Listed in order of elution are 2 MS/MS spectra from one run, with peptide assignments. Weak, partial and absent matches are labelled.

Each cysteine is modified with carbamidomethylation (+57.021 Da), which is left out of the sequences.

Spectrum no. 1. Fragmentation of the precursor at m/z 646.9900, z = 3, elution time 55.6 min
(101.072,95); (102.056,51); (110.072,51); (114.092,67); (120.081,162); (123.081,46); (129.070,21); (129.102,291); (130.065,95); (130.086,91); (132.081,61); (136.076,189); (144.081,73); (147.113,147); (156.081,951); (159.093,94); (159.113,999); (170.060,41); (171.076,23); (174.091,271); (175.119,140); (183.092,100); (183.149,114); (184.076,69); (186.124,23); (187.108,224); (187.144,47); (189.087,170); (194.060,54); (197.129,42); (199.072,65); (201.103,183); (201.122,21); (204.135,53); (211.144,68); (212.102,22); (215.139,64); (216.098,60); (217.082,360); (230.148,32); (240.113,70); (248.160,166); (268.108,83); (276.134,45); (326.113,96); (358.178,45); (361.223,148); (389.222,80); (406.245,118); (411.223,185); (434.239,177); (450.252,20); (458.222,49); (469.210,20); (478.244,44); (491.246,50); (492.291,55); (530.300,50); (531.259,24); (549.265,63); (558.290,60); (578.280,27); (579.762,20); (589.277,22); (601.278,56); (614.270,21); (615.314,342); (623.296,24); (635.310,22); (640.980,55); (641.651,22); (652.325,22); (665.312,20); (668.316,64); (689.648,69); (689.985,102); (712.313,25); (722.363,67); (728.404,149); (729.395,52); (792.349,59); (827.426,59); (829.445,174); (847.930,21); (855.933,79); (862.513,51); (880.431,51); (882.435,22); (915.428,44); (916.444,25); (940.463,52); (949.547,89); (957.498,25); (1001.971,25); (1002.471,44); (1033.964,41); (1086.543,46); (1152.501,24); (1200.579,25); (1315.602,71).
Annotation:
y1 147.11
y2 248.16
y3 411.22
y4 558.29
y5 615.31
y6 728.40
y7 829.45
y8 957.50
y9 1086.54
y10 1200.58
y11 1315.60
y12(2+) 722.36
y14(2+) 827.43
y15(2+) 855.93
y1-18 129.10
y1-17 130.09
y2-18 230.15
y8-17 940.46
b2-18 268.11
b4-18 478.24
a1 201.10
prec-18(3+) 640.98
int(GFYT) 469.21
immonium Q 101.07
immonium E 102.06
immonium F 120.08
immonium Y 136.08
immonium W 159.09
Top candidate: [Acetyl]-WGPLKDNEQTIGFYTK
Est. probability: 0.99
Modifications: acetylation on the N-terminus; Mass error: -2.1 ppm; Bonds covered: 14 of 15

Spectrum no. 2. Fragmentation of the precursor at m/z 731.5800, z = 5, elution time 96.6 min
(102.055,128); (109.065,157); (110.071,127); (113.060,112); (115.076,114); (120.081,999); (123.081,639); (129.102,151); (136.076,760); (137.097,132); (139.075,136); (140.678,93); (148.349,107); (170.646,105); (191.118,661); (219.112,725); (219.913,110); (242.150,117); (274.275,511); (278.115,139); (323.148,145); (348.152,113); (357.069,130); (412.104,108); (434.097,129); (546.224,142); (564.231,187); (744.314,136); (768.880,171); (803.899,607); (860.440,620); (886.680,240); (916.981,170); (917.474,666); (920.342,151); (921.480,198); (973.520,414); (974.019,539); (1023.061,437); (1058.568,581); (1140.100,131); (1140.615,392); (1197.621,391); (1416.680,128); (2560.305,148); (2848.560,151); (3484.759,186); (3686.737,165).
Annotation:
y14(2+) 803.90
y15(2+) 860.44
y16(2+) 916.98
y17(2+) 973.52
y18(2+) 1023.06
y19(2+) 1058.57
y20(2+) 1140.10
y21(2+) 1197.62
b2 219.11
b3 348.15
b5 564.23
y1-18 129.10
b5-18 546.22
b7-18 744.31
a2 191.12
int(LQ) 242.15
immonium E 102.06
immonium H 110.07
immonium F 120.08
immonium Y 136.08
y17(2+) 13C 974.02
Top candidate: AFESEPTLQSGIN[Deamidated]YAVLLLAAGHQFESSFELRK
Est. probability: 0.65
Next best: AFESEPTLQSGINYAVLLLAAGHQFESSFELRK via the M+1 peak (confidence 0.20)

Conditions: Sampled organism(s): Homo sapiens. Experimental condition: tag: HA. Proteins were subjected to digestion with trypsin. Frag. method: HCD.